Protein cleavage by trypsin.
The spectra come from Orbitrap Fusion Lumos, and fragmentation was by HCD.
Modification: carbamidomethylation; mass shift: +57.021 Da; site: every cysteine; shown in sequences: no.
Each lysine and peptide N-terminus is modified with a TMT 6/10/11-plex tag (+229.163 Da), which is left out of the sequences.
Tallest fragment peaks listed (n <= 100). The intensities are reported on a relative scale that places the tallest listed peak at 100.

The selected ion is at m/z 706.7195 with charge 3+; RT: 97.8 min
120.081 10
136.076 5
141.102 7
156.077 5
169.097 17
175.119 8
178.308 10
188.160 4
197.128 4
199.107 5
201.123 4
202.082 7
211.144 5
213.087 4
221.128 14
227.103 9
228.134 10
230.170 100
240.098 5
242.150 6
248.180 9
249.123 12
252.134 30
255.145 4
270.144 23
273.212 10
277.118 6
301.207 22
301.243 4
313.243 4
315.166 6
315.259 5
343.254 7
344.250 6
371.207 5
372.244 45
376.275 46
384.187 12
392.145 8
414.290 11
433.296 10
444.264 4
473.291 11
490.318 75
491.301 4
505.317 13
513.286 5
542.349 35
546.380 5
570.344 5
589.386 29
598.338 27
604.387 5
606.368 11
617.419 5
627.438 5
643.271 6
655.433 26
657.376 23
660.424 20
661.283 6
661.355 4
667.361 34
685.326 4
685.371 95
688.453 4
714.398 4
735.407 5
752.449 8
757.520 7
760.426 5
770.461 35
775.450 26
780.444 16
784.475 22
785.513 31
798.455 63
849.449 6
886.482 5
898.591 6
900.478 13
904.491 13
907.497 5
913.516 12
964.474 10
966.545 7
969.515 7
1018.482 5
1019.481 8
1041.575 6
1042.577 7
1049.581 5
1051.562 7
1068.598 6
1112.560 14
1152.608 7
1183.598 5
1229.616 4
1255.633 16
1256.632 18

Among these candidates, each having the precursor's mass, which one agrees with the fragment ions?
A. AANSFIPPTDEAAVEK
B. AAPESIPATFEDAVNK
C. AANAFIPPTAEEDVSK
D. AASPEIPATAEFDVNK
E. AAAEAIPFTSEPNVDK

Candidate B, AAPESIPATFEDAVNK. For the b and y ions, the match counts are 5 for A, 14 for B, 3 for C, 10 for D and 4 for E.

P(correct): 0.99
Peak identities: tag ion = 230.170, b5 = 685.371, y2 = 490.318, b6 = 798.455, y1 = 376.275, b2 = 372.244, a6 = 770.461, b5-H2O = 667.361, internal-PAT-H2O = 252.134, y3 = 589.386, b4 = 598.338, y5 = 775.450, internal-PAT = 270.144, a5 = 657.376, b1 = 301.207, y4 = 660.424, internal-AP = 169.097, b6-H2O = 780.444, internal-TF-CO = 221.128, y15-H2O^2 = 900.478, y6 = 904.491, internal-TF = 249.123, y2-NH3 = 473.291, immonium F = 120.081, a1 = 273.212, internal-PE = 227.103, internal-FED = 392.145, y8 = 1152.608, b8 = 966.545, y7 = 1051.562, internal-AP-CO = 141.102, internal-FE = 277.118, internal-PATFED = 661.283, a2 = 344.250, a4 = 570.344, b9-H2O = 1049.581, internal-PE-CO = 199.107, internal-IP = 211.144, y6-H2O = 886.482, internal-SI = 201.123